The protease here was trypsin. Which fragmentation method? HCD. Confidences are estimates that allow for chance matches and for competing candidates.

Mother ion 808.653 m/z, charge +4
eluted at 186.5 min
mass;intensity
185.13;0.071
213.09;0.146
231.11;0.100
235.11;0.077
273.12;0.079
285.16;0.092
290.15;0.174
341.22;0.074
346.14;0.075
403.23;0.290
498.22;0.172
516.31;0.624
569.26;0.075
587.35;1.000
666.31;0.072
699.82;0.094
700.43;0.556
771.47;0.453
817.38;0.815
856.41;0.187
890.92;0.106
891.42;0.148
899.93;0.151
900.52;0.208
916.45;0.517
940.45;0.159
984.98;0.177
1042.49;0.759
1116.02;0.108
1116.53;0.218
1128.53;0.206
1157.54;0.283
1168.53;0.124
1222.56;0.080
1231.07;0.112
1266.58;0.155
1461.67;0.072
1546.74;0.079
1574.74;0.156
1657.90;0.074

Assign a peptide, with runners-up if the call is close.
FDRPSVDVPDFEGLHSVADFTEALALLDR
How sure: 0.99
Lower-ranked matches: n/a

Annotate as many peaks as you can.
* 587.35 = y5
* 817.38 = b7
* 1042.49 = b19++
* 516.31 = y4
* 700.43 = y6
* 916.45 = b8
* 771.47 = y7
* 403.23 = y3
* 1157.54 = b21-H2O++
* 1116.53 = b20++ M+1
* 900.52 = y8
* 1128.53 = b10
* 856.41 = b15++
* 984.98 = b18++
* 290.15 = y2
* 940.45 = b17-H2O++
* 1574.74 = b14
* 1266.58 = b23++
* 899.93 = b16++
* 891.42 = b16-H2O++ M+1
* 213.09 = internal-PD
* 1231.07 = b22++
* 1116.02 = b20++
* 890.92 = b16-H2O++
* 1222.56 = b22-NH3++
* 273.12 = y2-NH3
* 1546.74 = a14
* 235.11 = a2
* 1461.67 = b13
* 185.13 = internal-AL

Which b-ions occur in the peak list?
b7, b8, b10, b13, b14, b15, b16, b18, b19, b20, b22 and b23.